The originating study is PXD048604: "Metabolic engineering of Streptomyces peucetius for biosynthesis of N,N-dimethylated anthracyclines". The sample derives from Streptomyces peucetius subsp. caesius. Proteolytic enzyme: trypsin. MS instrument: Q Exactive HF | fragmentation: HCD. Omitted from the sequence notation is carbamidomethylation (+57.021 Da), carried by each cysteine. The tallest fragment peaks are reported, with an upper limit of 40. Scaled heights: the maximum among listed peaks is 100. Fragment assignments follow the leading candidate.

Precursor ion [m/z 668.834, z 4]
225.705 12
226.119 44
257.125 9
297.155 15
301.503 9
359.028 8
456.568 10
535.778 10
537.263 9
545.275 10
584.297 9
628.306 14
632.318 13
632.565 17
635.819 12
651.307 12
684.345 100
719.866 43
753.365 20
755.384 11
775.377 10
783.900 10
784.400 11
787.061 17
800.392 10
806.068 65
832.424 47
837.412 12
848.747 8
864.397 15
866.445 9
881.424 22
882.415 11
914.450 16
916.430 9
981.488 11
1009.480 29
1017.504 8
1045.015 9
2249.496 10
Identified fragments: 914.450 (y8); 535.778 (y9 2+); 635.819 (y11 2+); 684.345 (y12 2+); 456.568 (y12 3+); 719.866 (y13 2+); 783.900 (y14 2+); 832.424 (y15 2+); 1045.015 (y19 2+); 787.061 (y22 3+); 806.068 (y23 3+); 848.747 (y24 3+); 257.125 (b3); 881.424 (b10); 1009.480 (b11); 775.377 (y14-NH3 2+); 864.397 (b10-NH3); 981.488 (a11); 226.119 (int QP); 297.155 (int PQA); 651.307 (int PAEQPQ); 784.400 (y14 2+ iso1)
Sequence: GAQGGGRPAEQPQAPAERPAQSMPQR
Certainty: good, 90%
Competing matches: none
Modified residues: none
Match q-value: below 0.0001
Residues the ladder does not order: G1-A2, G5-R7, P8-E10, A16-E17, P19-R26